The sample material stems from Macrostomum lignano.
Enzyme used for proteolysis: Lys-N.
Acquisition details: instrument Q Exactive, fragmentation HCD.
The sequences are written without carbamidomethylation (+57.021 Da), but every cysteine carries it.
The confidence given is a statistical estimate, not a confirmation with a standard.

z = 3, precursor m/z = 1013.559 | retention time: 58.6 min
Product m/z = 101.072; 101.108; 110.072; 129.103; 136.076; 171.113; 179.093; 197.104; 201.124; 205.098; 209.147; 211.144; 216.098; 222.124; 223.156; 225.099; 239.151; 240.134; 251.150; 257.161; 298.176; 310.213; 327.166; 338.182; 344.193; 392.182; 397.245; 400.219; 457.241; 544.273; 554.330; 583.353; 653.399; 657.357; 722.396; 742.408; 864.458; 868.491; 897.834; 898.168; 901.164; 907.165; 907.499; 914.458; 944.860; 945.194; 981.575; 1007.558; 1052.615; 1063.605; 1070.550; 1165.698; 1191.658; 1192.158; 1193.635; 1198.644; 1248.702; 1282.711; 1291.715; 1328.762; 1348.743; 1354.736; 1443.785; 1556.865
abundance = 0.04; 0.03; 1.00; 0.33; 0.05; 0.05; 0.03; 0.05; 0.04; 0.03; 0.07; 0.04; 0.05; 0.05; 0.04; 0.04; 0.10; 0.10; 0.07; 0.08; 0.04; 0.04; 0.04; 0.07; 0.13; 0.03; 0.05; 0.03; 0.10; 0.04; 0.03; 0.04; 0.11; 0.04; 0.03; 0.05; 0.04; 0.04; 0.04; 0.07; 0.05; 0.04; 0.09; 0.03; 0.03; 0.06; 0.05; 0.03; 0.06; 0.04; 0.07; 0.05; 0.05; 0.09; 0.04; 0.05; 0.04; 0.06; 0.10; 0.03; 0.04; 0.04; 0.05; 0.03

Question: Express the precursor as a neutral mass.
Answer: It comes to 3037.655 Da, via (m/z − 1.00728) × 3.

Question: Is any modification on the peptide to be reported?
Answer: None.

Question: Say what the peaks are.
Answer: 101.072: immonium Q, 101.108: a1, 110.072: immonium H, 136.076: immonium Y, 171.113: VA internal, 197.104: SH-28 internal, 201.124: LS internal, 211.144: PL internal, 216.098: QS internal, 223.156: HI-28 internal, 225.099: SH internal, 239.151: b2-18, 240.134: b2-17, 251.150: HI internal, 257.161: b2, 298.176: SPL internal, 310.213: PLV internal, 327.166: b3-17, 338.182: LSH internal, 344.193: b3, 392.182: LYD internal, 397.245: SPLV internal, 400.219: SQLA internal, 457.241: y4, 544.273: y5, 554.330: b5, 583.353: b11^2+, 653.399: b6, 657.357: y6, 722.396: b13^2+, 868.491: b8, 914.458: y9, 981.575: b9, 1007.558: p-18^3+, 1052.615: b10, 1070.550: y11, 1165.698: b11, 1191.658: b23^2+, 1192.158: b23^2+ iso1, 1193.635: y23^2+, 1198.644: y12, 1282.711: b25-18^2+, 1291.715: b25^2+, 1328.762: b12, 1354.736: y14, 1443.785: b13, 1556.865: b14

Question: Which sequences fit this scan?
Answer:
1. KQSPLVSQLALYDIQGVKGVAADLSHIST (confident, 99%)